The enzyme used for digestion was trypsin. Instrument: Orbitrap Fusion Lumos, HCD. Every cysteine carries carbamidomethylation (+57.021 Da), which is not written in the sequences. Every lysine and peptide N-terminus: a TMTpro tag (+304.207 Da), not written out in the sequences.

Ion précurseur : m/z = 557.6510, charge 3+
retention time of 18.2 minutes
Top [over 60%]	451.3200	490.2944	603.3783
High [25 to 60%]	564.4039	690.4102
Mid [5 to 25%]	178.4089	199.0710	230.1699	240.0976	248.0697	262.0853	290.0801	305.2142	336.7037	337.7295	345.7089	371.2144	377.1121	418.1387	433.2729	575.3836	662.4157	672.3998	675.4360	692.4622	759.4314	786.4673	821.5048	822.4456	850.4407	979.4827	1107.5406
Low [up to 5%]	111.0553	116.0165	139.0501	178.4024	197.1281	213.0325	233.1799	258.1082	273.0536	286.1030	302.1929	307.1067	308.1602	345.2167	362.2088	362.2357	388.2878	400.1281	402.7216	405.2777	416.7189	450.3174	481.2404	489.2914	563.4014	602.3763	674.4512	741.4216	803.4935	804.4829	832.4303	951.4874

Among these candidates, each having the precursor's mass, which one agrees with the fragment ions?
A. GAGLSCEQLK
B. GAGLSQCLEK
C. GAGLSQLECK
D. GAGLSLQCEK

A (GAGLSCEQLK).

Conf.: confident, 99%
Labelled peaks:
internal-EQ-H2O	240.0976
internal-SC	248.0697
internal-EQ	258.1082
internal-CE-CO	262.0853
internal-CE	290.0801
cleaved tag	305.2142
b1	362.2357
internal-SCE	377.1121
internal-CEQ-H2O	400.1281
a2	405.2777
internal-CEQ	418.1387
b2	433.2729
y1	451.3200
b3	490.2944
y2	564.4039
a4	575.3836
b4	603.3783
a5	662.4157
b5-H2O	672.3998
y3-H2O	674.4512
y3-NH3	675.4360
b5	690.4102
y3	692.4622
y4-H2O	803.4935
y4-NH3	804.4829
y4	821.5048
a6	822.4456
b6-H2O	832.4303
b6	850.4407
a7	951.4874
b7	979.4827
b8	1107.5406